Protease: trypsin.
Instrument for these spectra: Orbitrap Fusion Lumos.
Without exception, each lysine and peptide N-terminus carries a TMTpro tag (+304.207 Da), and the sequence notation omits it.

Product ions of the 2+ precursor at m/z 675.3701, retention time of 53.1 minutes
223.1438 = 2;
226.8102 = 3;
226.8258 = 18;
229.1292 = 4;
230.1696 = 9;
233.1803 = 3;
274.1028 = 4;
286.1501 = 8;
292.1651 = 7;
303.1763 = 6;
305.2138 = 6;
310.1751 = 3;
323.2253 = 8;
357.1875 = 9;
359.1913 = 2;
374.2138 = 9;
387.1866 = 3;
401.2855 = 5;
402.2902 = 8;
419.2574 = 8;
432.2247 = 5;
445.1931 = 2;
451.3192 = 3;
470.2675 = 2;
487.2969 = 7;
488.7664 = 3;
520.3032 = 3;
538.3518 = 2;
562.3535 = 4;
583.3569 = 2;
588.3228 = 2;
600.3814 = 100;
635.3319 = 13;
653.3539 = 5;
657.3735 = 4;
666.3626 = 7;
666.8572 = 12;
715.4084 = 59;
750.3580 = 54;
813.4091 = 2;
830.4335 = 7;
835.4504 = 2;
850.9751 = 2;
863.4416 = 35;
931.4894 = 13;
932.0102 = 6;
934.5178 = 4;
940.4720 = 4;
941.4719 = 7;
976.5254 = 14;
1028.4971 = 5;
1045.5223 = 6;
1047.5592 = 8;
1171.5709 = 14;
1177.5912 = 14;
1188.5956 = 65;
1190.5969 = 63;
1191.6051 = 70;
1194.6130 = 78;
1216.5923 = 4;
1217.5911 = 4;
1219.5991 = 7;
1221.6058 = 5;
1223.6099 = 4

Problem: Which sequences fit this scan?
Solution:
- NTDDLLAGAR [high, 99%]

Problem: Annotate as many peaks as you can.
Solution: 303.18 y3+; 374.21 y4+; 487.30 y5+; 600.38 y6+; 715.41 y7+; 830.43 y8+; 931.49 y9+; 419.26 b1+; 520.30 b2+; 635.33 b3+; 750.36 b4+; 863.44 b5+; 976.53 b6+; 1047.56 b7+; 229.13 y2-NH3+; 286.15 y3-NH3+; 357.19 y4-NH3+; 470.27 y5-NH3+; 583.36 y6-NH3+; 813.41 y8-NH3+; 835.45 a5+; 666.36 prec-H2O++; 666.86 prec-NH3++; 445.19 int(TDDL); 305.21 tag ion

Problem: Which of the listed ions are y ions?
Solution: y3, y4, y5, y6, y7, y8 and y9.

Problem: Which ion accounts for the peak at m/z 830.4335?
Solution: m/z 830.4335, ion y8+, the last 8 residues (DDLLAGAR), charge 1+.